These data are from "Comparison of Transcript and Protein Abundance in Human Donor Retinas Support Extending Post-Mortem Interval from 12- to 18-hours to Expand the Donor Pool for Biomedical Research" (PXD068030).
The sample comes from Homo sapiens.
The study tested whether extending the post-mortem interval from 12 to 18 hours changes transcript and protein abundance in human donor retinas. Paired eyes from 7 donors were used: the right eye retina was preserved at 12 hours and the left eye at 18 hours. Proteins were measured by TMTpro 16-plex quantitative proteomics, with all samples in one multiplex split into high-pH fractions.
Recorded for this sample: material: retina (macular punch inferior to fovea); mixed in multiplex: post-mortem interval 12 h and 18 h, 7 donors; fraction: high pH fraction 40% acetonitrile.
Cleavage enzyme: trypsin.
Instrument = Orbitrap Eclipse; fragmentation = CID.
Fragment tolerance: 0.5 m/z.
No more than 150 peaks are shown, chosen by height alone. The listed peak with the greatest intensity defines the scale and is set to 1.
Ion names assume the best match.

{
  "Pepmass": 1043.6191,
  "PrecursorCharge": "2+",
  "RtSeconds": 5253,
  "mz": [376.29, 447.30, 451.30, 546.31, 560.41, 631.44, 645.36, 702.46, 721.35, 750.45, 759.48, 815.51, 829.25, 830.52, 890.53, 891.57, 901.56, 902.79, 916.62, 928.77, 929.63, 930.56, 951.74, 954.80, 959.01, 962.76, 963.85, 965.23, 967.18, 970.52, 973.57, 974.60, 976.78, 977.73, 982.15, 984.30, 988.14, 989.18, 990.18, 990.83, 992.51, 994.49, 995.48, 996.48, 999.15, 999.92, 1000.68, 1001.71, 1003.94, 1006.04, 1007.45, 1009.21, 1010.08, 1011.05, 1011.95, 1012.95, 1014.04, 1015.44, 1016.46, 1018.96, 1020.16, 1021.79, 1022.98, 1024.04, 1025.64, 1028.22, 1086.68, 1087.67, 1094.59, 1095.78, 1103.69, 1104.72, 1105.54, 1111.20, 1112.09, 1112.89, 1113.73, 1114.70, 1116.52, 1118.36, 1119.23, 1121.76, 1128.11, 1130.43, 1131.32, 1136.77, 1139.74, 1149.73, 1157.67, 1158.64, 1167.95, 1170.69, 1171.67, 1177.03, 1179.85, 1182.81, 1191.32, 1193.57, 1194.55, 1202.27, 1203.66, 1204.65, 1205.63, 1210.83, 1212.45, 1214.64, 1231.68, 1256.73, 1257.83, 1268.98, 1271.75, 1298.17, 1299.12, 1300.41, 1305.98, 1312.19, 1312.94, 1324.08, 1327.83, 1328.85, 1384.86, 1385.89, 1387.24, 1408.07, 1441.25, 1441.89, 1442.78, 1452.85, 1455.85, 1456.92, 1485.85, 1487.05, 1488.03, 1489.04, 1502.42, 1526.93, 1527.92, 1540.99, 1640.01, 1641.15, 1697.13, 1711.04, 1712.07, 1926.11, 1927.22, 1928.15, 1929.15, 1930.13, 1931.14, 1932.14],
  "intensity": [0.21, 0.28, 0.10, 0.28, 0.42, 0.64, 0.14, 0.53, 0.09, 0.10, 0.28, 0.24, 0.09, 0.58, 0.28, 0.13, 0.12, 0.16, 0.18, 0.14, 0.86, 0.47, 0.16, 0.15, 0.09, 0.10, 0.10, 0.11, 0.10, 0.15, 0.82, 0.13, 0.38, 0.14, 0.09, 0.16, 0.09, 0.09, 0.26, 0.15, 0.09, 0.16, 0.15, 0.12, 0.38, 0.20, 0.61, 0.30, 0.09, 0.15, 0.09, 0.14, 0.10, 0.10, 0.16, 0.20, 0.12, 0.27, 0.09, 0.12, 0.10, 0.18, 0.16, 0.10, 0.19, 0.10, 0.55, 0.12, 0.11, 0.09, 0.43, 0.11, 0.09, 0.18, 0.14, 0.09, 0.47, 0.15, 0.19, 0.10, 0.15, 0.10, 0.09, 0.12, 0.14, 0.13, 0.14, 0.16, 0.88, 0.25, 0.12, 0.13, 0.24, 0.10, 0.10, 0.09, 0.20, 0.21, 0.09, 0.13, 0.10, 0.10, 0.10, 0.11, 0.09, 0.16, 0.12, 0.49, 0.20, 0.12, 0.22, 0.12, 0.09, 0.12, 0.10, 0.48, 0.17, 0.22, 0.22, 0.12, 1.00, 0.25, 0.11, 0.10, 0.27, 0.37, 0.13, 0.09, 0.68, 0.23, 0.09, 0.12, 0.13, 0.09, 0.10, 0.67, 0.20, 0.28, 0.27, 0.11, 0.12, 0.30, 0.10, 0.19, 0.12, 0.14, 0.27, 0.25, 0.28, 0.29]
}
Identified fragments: b1 at 376.29, b2 at 447.30, y6 at 546.31, b3 at 560.41, b4 at 631.44, y7 at 645.36, b5 at 702.46, b6 at 759.48, y9 at 815.51, b7 at 830.52, a8 at 901.56, y10 at 916.62, b8 at 929.63, b8 isotope at 930.56, y11 at 973.57, y11 isotope at 974.60, b9 at 1000.68, b9 isotope at 1001.71, y12 at 1086.68, y12 isotope at 1087.67, b10 at 1113.73, b10 isotope at 1114.70, y13 at 1157.67, y13 isotope at 1158.64, b11 at 1170.69, y14 at 1256.73, y14 isotope at 1257.83, b12 at 1271.75, y15 at 1327.83, y16 at 1384.86, y16 isotope at 1385.89, b14 at 1441.89, b14 isotope at 1442.78, y17 at 1455.85, y17 isotope at 1456.92, y18 at 1526.93, y18 isotope at 1527.92, b15 at 1540.99, y19 at 1640.01, y19 isotope at 1641.15, b17 at 1697.13, y20 at 1711.04, y20 isotope at 1712.07
Proposed peptides:
  [TMTpro]-AALAAGAVALGTGLVGVGASR (prob. 99%)
Modifications: a TMTpro tag on the N-terminus; Formula: C85[13C]7H161N25[15N]2O27; Theoretical neutral mass: 2085.2231 Da; Matched intensity: 50%; Taxon: Homo sapiens; Cleavage: one end was not made by the enzyme